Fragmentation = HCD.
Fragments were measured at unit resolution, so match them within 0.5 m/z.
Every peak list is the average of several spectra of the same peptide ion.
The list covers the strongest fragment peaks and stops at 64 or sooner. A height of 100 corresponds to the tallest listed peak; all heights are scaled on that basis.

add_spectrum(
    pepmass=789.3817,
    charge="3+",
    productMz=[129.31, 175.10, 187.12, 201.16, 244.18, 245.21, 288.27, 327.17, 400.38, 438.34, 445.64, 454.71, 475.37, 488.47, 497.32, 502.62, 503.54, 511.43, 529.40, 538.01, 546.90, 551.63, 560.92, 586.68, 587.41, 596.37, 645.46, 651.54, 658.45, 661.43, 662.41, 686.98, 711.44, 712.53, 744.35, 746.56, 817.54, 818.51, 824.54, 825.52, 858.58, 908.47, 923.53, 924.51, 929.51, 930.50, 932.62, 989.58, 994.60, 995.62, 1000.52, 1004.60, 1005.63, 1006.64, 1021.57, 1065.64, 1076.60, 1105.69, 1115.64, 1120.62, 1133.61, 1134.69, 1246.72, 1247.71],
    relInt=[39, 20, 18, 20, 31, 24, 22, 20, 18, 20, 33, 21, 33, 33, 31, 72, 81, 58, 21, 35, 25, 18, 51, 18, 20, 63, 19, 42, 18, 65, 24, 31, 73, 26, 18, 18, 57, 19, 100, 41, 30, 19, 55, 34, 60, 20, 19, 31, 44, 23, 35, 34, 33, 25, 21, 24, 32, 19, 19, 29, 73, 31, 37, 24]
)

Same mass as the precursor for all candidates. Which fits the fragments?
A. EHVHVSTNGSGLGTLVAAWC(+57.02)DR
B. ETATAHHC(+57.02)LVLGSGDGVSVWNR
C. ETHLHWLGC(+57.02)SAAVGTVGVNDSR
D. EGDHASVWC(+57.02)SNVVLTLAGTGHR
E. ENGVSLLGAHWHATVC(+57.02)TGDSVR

Candidate B. Tally of matched b and y ions: 5 for A, 16 for B, 6 for C, 4 for D and 8 for E.

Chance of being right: 0.99
Marked peaks: y11 (1133.61); y5 (661.43); b9++ (511.43); y7 (817.54); b10++ (560.92); y12 (1246.72); y3 (475.37); y10 (1076.60); y9 (989.58); y11 13C (1134.69); b10 (1120.62); y12 13C (1247.71); y5 13C (662.41); b8++ (454.71); b9 (1021.57); y1 (175.10); b8 (908.47); y8 (932.62); y7 13C (818.51); y11-H2O (1115.64); y21+++ (746.56)